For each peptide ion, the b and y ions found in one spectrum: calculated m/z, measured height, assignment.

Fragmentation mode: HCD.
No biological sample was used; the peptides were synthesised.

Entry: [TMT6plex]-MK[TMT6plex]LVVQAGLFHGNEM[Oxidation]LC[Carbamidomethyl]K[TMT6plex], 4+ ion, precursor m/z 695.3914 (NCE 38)
643.407; 10000 = b8 2+
699.949; 6802 = b9 2+
536.306; 4399 = y2
376.276; 3701 = y1
649.390; 3701 = y3
773.483; 3701 = b10 2+
579.378; 3501 = b6 2+
465.814; 3401 = b4 2+
515.348; 2400 = b5 2+
661.713; 2400 = b14 3+
614.896; 1801 = b7 2+
618.699; 1801 = b13 3+
416.280; 1700 = b3 2+
580.685; 1500 = b12 3+
561.678; 1100 = b11 3+
617.299; 1000 = y8 2+
710.725; 800 = b15 3+
796.426; 700 = y4
359.738; 600 = b2 2+
1096.533; 600 = y7
925.468; 500 = y5
361.211; 300 = b1

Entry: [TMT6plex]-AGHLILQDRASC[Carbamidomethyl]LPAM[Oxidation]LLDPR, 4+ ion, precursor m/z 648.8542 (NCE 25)
272.172; 10000 = y2
832.959; 9512 = b13 2+
776.417; 3171 = b12 2+
517.947; 2195 = b12 3+
660.683; 2195 = b16 3+
928.492; 2195 = y8
611.672; 1951 = b15 3+
917.004; 1951 = b15 2+
555.642; 1708 = b13 3+
464.750; 1464 = y8 2+
990.521; 1464 = b16 2+
304.690; 1219 = b4 2+
613.367; 1219 = y5
936.477; 1219 = y16 2+
361.232; 975 = b5 2+
760.402; 975 = y6
774.415; 975 = b19 3+
495.288; 732 = b3
500.283; 732 = y4
831.439; 732 = y7
417.774; 488 = b6 2+
587.993; 488 = b14 3+
696.401; 488 = b11 2+
698.378; 488 = b17 3+
879.935; 488 = y15 2+
993.019; 488 = y17 2+
248.147; 244 = b3 2+
387.199; 244 = y3
608.372; 244 = b4
1047.063; 244 = b17 2+

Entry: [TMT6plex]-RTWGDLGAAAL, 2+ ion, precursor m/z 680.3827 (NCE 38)
543.798; 10000 = b8 2+
423.227; 7900 = b5 2+
579.317; 7402 = b9 2+
508.280; 5601 = b7 2+
203.139; 1899 = y2
614.835; 1801 = b10 2+
132.102; 1600 = y1
845.447; 1300 = b5
1086.589; 900 = b8
479.769; 700 = b6 2+
1015.552; 700 = b7
1157.626; 600 = b9
386.271; 300 = b1
274.176; 200 = y3
958.531; 200 = b6
1228.664; 200 = b10

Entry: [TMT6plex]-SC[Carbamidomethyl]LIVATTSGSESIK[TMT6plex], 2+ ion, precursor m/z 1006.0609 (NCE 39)
590.317; 10000 = b3
477.233; 8198 = b2
703.401; 8198 = b4
376.276; 6699 = y1
802.469; 3999 = b5
317.202; 2700 = b1
576.392; 2300 = y3
873.507; 2100 = b6
489.360; 1500 = y2
1209.652; 1100 = y10
849.488; 1000 = y6
936.520; 800 = y7
1037.568; 800 = y8
974.554; 700 = b7
1138.615; 700 = y9
1308.721; 700 = y11
705.434; 500 = y4
792.466; 500 = y5
1421.805; 300 = y12

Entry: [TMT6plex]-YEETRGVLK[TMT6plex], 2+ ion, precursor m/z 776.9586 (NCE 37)
451.803; 10000 = y6 2+
376.276; 9199 = y1
645.450; 7500 = y4
651.319; 5601 = b3
516.324; 5298 = y7 2+
489.360; 4299 = y2
902.598; 4099 = y6
522.276; 3899 = b2
393.234; 3401 = b1
1160.684; 3000 = y8
1177.641; 2600 = b8
908.468; 2400 = b5
589.324; 2000 = b8 2+
1031.641; 2000 = y7
752.366; 1700 = b4
588.428; 1200 = y3
580.845; 1100 = y8 2+
1064.557; 900 = b7
532.782; 800 = b7 2+
401.279; 600 = y5 2+
454.737; 500 = b5 2+

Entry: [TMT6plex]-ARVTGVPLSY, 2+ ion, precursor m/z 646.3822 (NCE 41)
455.787; 10000 = b7 2+
813.514; 8301 = b6
714.446; 6001 = b5
182.081; 3999 = y1
407.261; 3999 = b6 2+
357.727; 3501 = b5 2+
269.113; 3000 = y2
512.329; 2300 = b8 2+
457.308; 900 = b2
479.250; 900 = y4
555.845; 900 = b9 2+
301.207; 600 = b1
910.567; 600 = b7
1023.651; 600 = b8
657.424; 500 = b4
556.377; 300 = b3
382.197; 200 = y3

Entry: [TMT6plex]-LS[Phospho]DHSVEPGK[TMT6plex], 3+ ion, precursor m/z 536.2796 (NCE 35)
530.350; 10000 = y3
265.679; 2600 = y3 2+
433.297; 2600 = y2
659.393; 2100 = y4
425.189; 1700 = b5 2+
376.276; 1500 = y1
381.673; 1400 = b4 2+
539.244; 700 = b7 2+
758.461; 600 = y5
625.280; 300 = b3
845.493; 300 = y6
343.254; 200 = b1
474.723; 200 = b6 2+
491.780; 100 = y7 2+
762.339; 100 = b4

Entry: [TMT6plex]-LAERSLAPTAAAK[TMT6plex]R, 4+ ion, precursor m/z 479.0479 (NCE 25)
580.357; 10000 = b13 3+
457.619; 9702 = y11 3+
472.298; 9302 = y7 2+
350.221; 6699 = b4 2+
175.119; 5200 = y1
607.875; 4700 = y10 2+
507.816; 4299 = y8 2+
543.334; 3201 = b3
564.359; 2200 = y9 2+
620.367; 2100 = b10 2+
393.737; 2000 = b5 2+
485.798; 1899 = b7 2+
315.201; 1400 = y7 3+
584.848; 1400 = b9 2+
524.312; 1200 = y13 3+
655.885; 1100 = b11 2+
414.291; 800 = b2
302.211; 400 = y3 2+
338.880; 400 = y8 3+
343.254; 400 = b1

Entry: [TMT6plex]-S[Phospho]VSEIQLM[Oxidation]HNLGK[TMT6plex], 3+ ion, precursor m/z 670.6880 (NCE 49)
433.297; 10000 = y2
376.276; 7700 = y1
546.381; 4399 = y3
660.424; 3601 = y4
712.312; 3301 = b4
397.169; 2600 = b1
825.396; 1200 = b5
496.237; 700 = b2
953.454; 500 = b6

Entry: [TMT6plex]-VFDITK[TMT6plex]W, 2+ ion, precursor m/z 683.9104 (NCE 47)
591.334; 10000 = b3
329.239; 4399 = b1
562.355; 1600 = y2
476.307; 1500 = b2
663.403; 1200 = y3
704.418; 1200 = b4
776.487; 900 = y4
805.466; 500 = b5
1038.582; 400 = y6

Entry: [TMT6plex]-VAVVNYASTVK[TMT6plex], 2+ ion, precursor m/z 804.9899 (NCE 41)
400.276; 10000 = b2
499.344; 6602 = b3
329.239; 5898 = b1
376.276; 4299 = y1
712.456; 2900 = b5
598.413; 2500 = b4
663.424; 1600 = y4
475.344; 1500 = y2
576.392; 1100 = y3
734.461; 1100 = y5
875.519; 900 = b6
1011.567; 700 = y7
946.556; 600 = b7
897.524; 500 = y6
1110.636; 400 = y8
1033.588; 300 = b8
1280.741; 200 = y10
1209.704; 100 = y9

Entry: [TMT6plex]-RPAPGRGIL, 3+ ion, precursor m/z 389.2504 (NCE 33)
612.383; 10000 = y6
193.639; 7939 = b1 2+
132.102; 5737 = y1
306.695; 5146 = y6 2+
780.473; 2646 = y8
277.684; 2206 = b3 2+
515.330; 2206 = y5
354.721; 1765 = b5 2+
386.271; 1471 = b1
461.283; 1177 = b7 2+
390.740; 1030 = y8 2+
683.420; 588 = y7
242.166; 441 = b2 2+
245.186; 294 = y2
326.211; 294 = b4 2+
432.772; 294 = b6 2+
483.324; 294 = b2
458.309; 147 = y4